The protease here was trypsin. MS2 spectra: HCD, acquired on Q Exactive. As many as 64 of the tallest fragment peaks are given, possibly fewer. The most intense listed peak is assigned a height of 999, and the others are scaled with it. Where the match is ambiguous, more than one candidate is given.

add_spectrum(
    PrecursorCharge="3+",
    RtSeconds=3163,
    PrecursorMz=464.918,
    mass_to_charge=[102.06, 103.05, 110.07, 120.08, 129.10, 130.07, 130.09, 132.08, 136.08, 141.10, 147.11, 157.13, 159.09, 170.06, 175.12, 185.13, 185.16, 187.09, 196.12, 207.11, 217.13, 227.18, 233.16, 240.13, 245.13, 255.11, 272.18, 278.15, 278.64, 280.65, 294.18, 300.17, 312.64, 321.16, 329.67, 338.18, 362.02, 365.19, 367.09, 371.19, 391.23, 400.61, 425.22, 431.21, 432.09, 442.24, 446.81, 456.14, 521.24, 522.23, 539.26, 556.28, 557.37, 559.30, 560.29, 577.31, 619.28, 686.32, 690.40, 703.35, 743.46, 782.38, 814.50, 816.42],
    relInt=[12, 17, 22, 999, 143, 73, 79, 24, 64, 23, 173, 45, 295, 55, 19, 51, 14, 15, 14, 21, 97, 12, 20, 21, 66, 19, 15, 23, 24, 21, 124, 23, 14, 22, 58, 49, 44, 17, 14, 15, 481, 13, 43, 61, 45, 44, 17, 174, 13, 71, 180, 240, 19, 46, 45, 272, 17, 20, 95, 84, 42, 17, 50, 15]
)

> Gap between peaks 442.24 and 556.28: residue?
Measured gap 114.04 versus residue mass 114.04: a match to asparagine (N).

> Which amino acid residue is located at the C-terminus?
Lysine, symbol K.

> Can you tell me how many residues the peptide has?
Residue count: 11.

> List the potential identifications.
#1 KQANNFLWPFK: very strong, 99%

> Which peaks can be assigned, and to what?
mz,ion
120.08,b2-H2O²⁺
129.10,y1-H2O
130.09,y1-NH3
147.11,y1
159.09,imm(W)
196.12,y3²⁺
217.13,int PF-CO
240.13,b2-NH3
245.13,int PF
272.18,int LW-CO
278.64,b5²⁺
280.65,y4-NH3²⁺
294.18,y2
300.17,int LW
391.23,y3
425.22,b4-NH3
431.21,int WPF
442.24,b4
539.26,b5-NH3
556.28,b5
559.30,y4-H2O
560.29,y4-NH3
577.31,y4
686.32,b6-NH3
690.40,y5
703.35,b6

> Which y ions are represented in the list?
y1, y2, y3, y4 and y5.

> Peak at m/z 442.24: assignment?
The peak at m/z 442.24 is b4: the first 4 residues (KQAN), charge 1+.